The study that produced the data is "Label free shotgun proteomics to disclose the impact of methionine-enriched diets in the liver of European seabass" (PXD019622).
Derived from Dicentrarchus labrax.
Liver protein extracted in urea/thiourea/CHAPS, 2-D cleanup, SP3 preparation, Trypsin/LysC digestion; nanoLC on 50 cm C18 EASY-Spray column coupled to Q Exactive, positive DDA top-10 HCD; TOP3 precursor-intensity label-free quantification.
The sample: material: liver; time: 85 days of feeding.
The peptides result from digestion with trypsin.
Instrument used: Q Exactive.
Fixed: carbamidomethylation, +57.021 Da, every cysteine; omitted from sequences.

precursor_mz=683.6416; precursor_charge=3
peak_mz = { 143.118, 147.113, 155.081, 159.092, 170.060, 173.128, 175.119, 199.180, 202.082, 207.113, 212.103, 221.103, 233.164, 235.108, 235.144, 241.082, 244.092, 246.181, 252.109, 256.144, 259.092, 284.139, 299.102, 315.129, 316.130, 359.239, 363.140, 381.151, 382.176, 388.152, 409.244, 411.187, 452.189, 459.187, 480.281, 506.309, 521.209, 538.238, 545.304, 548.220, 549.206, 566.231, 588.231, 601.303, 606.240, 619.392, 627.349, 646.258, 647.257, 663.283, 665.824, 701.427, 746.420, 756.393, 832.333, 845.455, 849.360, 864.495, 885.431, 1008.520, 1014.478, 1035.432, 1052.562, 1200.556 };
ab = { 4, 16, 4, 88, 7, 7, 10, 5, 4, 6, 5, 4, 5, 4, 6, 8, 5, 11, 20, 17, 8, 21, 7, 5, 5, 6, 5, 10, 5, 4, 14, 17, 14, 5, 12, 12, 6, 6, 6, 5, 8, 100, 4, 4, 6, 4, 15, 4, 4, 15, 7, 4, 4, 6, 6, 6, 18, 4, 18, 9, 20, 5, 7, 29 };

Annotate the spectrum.
147.113: y(1), 159.092: immonium W, 207.113: internal AY-CO, 212.103: internal NP, 235.108: internal AY, 241.082: internal EE-H2O, 244.092: internal NE, 246.181: y(2), 252.109: b(2), 256.144: internal PW-CO, 259.092: internal EE, 284.139: internal PW, 315.129: internal NEA, 316.130: internal WE, 363.140: b(3)-H2O, 381.151: b(3), 382.176: internal FAY, 409.244: y(3), 452.189: b(4), 480.281: y(4), 538.238: a(5), 548.220: b(5)-H2O, 549.206: b(5)-NH3, 566.231: b(5), 627.349: y(5), 646.258: b(6)-NH3, 663.283: b(6), 756.393: y(6), 832.333: b(7)-NH3, 849.360: b(7), 885.431: y(7), 1014.478: y(8), 1035.432: b(8), 1200.556: y(9)

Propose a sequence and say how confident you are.
HNEANPWWEEEFAYVK [0.99]

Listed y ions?
y1, y2, y3, y4, y5, y6, y7, y8 and y9.

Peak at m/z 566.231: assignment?
The signal at m/z 566.231 is annotated b(5): the first 5 residues (HNEAN), charge 1+.

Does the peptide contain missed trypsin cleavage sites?
Zero missed sites.

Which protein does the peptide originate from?
C2 domain-containing protein (LOC127376367, A0A8P4G7M7), residues 60 to 75.